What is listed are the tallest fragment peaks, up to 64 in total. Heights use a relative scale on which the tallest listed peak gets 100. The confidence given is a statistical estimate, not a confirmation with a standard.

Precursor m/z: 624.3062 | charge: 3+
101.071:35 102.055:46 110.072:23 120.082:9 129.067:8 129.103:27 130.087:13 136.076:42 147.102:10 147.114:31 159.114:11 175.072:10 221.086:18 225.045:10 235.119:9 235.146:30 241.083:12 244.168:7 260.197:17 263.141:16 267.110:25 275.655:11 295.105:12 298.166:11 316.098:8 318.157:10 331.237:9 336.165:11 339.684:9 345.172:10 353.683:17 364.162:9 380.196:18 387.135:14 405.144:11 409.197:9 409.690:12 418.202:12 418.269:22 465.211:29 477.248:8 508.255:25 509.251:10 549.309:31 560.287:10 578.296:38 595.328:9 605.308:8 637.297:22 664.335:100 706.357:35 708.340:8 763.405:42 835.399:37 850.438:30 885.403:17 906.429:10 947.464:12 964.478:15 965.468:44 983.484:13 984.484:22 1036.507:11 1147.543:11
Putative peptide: TPHEIQEAN[+0.9840]SVDMSALK (fair, 70%); TPHEIQEANSVDMSALK picked at isotope +1 (speculative, 25%)
Either deamidation, or the instrument picked a heavier isotope.
Neutral mass: 1869.897 Da
Explained peaks for the first candidate: 664.34 (y6), 102.06 (imm. E), 965.47 (y9), 763.41 (y7), 578.30 (b5), 835.40 (b7), 101.07 (imm. Q), 706.36 (b6), 147.11 (y1), 549.31 (y5), 850.44 (y8), 465.21 (b4), 129.10 (y1-H2O), 508.26 (HEIQ internal), 267.11 (HE internal), 110.07 (imm. H), 418.27 (y4), 380.20 (HEI internal), 353.68 (b6²⁺), 260.20 (y2), 130.09 (y1-NH3), 418.20 (b7²⁺), 947.46 (y9-H2O), 409.69 (b7-NH3²⁺), 1036.51 (y10), 336.17 (b3), 405.14 (DMSA internal), 1147.54 (y11-H2O), 906.43 (b8), 345.17 (b6-NH3²⁺), 560.29 (b5-H2O), 318.16 (b3-H2O), 364.16 (PHE internal), 235.12 (PH internal), 331.24 (y3), 409.20 (b7-H2O²⁺), 477.25 (PHEI internal), 605.31 (PHEIQ internal)

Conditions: The biological material was derived from Saccharomyces cerevisiae. The study screens AMPylated (and phosphorylated) proteins in yeast mitochondria from wild-type cells and cells lacking the SelO-family AMPylase Fmp40. Percoll-purified mitochondria from both strains were analysed label-free, alongside Trx3-myc pull-downs from both backgrounds. A role for Atp16 serine 29 modification in ATP synthase coupling was then tested with point mutants. Sample conditions: material: mitochondria; genotype: wild type; method: Orbitrap Exploris 480, DDA positive mode. Enzyme used for proteolysis: trypsin. These are HCD spectra.